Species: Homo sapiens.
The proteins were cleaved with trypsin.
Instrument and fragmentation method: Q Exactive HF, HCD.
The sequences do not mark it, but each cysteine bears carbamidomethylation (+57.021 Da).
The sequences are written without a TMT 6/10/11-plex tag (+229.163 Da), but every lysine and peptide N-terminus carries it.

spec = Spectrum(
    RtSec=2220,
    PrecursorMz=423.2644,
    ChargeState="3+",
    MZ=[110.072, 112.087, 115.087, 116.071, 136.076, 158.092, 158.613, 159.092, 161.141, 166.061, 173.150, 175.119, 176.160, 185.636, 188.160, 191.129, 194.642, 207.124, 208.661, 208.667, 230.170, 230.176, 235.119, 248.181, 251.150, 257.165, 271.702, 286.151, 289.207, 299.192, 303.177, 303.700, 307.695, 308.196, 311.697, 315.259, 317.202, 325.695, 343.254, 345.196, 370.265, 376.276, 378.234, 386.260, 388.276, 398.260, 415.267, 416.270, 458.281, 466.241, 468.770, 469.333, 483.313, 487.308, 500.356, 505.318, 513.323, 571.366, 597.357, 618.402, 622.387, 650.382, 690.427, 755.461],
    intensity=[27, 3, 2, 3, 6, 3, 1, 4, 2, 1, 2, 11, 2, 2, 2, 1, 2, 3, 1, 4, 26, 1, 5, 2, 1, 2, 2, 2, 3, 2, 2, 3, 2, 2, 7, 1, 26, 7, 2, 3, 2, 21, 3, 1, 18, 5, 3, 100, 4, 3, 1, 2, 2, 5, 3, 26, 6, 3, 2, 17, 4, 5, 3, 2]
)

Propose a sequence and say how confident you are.
1. SVPHLQ(deam)K | 0.99

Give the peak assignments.
- y1, 376.28
- y2, 505.32
- y3, 618.40
- y4, 755.46
- y4++, 378.23
- b1, 317.20
- b2, 416.27
- b3, 513.32
- b4, 650.38
- b4++, 325.70
- y2-H2O, 487.31
- b2-H2O, 398.26
- a1, 289.21
- a2, 388.28
- a4, 622.39
- int(PH-CO), 207.12
- int(PH), 235.12
- int(HL), 251.15
- imm. H, 110.07
- cleaved tag, 230.17

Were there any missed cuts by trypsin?
Count: 0.

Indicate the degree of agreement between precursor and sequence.
Calc. m/z 423.2640, error +0.9 ppm.

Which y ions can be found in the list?
y1, y2, y3 and y4.

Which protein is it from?
Annexin A2 (ANXA2, P07355), residues 221 to 227 (not unique: other genes encoding it, 1).